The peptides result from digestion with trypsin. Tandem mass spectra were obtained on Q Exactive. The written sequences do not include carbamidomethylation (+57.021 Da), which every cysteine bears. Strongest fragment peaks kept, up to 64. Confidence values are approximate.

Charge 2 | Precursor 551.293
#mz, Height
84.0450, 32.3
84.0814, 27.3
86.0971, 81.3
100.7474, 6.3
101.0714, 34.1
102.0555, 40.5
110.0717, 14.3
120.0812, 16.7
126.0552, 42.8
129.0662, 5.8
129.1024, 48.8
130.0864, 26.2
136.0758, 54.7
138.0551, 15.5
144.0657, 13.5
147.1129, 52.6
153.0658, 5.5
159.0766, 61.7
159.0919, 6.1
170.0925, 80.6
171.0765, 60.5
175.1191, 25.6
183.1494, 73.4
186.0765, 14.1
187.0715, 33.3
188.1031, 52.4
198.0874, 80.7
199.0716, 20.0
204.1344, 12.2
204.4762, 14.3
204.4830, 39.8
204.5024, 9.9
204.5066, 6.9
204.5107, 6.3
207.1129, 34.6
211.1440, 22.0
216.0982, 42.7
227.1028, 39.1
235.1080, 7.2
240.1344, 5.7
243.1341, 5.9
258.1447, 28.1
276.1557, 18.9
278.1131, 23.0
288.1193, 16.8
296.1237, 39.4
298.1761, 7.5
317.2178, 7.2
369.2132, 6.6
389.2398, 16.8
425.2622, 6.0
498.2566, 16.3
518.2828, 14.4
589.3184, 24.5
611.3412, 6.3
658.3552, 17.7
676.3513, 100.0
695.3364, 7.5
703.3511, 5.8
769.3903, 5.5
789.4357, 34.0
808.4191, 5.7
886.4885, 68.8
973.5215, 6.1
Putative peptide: QSPLSAELEK - 0.99
Modified residues: none; Calculated monoisotopic mass: 1100.5714 Da; Intensity explained: 64%; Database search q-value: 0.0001; Neutral mass: 1100.571 Da; Order taken from the database: none
Fragment assignments: 84.0450 imm(E-H2O), 84.0814 imm(K-NH3), 86.0971 imm(L/I), 101.0714 a1, 102.0555 imm(E), 129.1024 y1-H2O, 130.0864 y1-NH3, 147.1129 y1, 159.0766 int. SA, 183.1494 int. PL-CO, 188.1031 a2, 198.0874 b2-H2O, 199.0716 b2-NH3, 211.1440 int. PL, 216.0982 b2, 243.1341 int. EL, 258.1447 y2-H2O, 276.1557 y2, 288.1193 int. SAE, 296.1237 b3-NH3, 298.1761 int. SPL, 369.2132 int. PLSA, 389.2398 y3, 498.2566 int. PLSAE, 518.2828 y4, 589.3184 y5, 611.3412 int. PLSAEL, 676.3513 y6, 695.3364 b7-H2O, 789.4357 y7, 808.4191 b8-H2O, 886.4885 y8, 973.5215 y9